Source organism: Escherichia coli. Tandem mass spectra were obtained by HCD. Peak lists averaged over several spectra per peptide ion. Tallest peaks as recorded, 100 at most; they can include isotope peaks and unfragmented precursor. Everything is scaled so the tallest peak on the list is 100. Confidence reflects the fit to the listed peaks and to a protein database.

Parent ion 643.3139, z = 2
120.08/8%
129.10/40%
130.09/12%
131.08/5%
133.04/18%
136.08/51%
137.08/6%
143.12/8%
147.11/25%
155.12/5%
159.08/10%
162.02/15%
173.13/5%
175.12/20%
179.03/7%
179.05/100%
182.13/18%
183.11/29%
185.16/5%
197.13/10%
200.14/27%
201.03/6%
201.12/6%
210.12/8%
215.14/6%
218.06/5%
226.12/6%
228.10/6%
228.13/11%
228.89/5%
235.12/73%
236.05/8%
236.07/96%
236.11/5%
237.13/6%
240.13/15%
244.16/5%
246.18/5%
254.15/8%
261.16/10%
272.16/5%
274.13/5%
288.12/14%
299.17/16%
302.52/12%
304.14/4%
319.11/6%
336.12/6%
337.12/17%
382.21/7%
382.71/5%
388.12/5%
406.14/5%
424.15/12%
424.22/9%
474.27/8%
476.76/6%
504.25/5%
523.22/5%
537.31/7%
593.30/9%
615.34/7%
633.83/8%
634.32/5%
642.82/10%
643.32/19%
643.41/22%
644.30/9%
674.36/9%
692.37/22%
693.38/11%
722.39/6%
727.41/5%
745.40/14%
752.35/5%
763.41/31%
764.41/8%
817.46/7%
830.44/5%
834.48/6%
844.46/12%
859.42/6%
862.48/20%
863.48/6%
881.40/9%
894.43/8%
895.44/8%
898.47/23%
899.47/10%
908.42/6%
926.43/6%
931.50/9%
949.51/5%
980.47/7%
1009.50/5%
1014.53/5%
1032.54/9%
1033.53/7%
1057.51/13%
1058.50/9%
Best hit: HPSTIGVAVSTGC[Carbamidomethyl], 99%
Mods: carbamidomethylation on C13 | Molecular formula: C53H88N16O19S | Bond coverage: 8 of 12 | Species: Escherichia coli | Residues whose order the peaks leave open: H1-P2, S3-G6
Explained peaks:
immonium C(cam) 133.04
y1 179.05
y2-18 218.06
GVA internal 228.13
b2 235.12
y2 236.07
TIG-18 internal 254.15
TIG internal 272.16
b3-18 304.14
y3-18 319.11
y3 337.12
b8^2 382.21
b8^2+i 382.71
y4-18 406.14
y4 424.15
y5 523.22
b6 593.30
precursor-18^2 634.32
precursor^2 643.32
b7-18 674.36
b7 692.37
b7+i 693.38
b8-18 745.40
b8 763.41
b8+i 764.41
a9 834.48
b9-18 844.46
b9 862.48
b9+i 863.48
b10-18 931.50
b10 949.51
b11-18 1032.54
b11-18+i 1033.53